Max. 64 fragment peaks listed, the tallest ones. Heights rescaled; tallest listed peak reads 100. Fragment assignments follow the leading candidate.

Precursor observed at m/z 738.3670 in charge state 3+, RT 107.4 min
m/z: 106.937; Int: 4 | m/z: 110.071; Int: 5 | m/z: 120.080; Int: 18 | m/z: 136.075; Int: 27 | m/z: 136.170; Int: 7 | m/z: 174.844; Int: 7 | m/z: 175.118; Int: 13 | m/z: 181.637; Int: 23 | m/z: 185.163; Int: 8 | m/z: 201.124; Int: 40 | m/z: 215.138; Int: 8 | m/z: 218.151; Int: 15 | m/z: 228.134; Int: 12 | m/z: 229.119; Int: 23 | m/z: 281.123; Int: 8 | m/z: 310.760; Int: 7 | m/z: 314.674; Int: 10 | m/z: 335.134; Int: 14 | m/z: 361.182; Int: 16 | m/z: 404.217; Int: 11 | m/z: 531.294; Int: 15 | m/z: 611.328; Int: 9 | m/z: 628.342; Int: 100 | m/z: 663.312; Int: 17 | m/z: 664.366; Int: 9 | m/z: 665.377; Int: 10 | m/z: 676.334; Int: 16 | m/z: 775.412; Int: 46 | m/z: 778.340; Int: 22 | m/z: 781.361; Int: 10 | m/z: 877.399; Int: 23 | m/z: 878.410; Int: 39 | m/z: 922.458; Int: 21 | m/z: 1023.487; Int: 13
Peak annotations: 628.342: y(6) | 775.412: b(7) | 201.124: a(2) | 136.075: imm. Y | 229.119: b(2) | 922.458: y(8) | 120.080: imm. F | 663.312: y(13)++ | 676.334: b(6) | 361.182: y(3) | 531.294: y(5) | 335.134: int YGN | 175.118: y(1) | 1023.487: y(9) | 228.134: int NI | 314.674: y(6)++
Best hit: DLYGNIVLSGGTTM[+15.9949]FPGIADR (high, 99%)
Modified residues: oxidation on M14
Calculated monoisotopic mass: 2212.0834 Da
Explained intensity: 64%
Cleavages seen: 10 of 20
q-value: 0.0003
Residues whose order the peaks leave open: D1-L2, Y3-I6, S9-T12, M14-F15, G17-I18, A19-D20

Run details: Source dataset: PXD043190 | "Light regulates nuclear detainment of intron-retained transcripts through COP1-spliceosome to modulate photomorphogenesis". The sample originates from Arabidopsis thaliana. Conditions of this sample: genotype: DCS2 overexpression (YFP tag); treatment: immunoprecipitation bait DCS2 (YFP tag). Digestion enzyme: trypsin. Fragmentation by HCD; spectra measured on Orbitrap Fusion.